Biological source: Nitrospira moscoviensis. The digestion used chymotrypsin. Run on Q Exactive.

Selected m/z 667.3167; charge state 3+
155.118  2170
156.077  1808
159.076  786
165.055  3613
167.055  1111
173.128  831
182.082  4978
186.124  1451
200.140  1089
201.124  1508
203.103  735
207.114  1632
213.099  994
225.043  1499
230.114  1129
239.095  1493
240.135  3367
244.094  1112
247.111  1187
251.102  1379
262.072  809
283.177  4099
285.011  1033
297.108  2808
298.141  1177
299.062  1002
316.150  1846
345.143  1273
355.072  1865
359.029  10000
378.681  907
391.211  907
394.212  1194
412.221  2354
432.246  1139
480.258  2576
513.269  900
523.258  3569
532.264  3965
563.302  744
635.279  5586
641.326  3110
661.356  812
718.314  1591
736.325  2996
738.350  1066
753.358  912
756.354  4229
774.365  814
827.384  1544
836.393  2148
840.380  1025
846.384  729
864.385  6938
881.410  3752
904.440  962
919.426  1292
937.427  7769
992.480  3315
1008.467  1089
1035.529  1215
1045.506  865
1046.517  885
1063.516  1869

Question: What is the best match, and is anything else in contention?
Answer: YAREDTQKAPGKETGADY - confident, 99%

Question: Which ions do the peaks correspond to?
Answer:
y1	182.082
a2	207.114
internal-TGA	230.114
internal-GAD	244.094
internal-PGK	283.177
y2	297.108
internal-DTQ	345.143
b3	391.211
internal-PGKE	412.221
internal-PGKET	513.269
b9-H2O++	523.258
b9++	532.264
b5	635.279
b6-H2O	718.314
b6	736.325
a7	836.393
y8	840.380
b7-H2O	846.384
b7	864.385
y9-H2O	919.426
y9	937.427
b8	992.480
y10	1008.467
a9	1035.529
b9-H2O	1045.506
b9-H2O 13C	1046.517
b9	1063.516

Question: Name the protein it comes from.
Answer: Penicillin-binding protein activator LpoB (NITMOv2_3177, A0A0K2GF46), residues 132 to 149.

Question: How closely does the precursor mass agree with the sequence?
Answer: The mass error is 0.0 ppm, as the calculated m/z is 667.3167.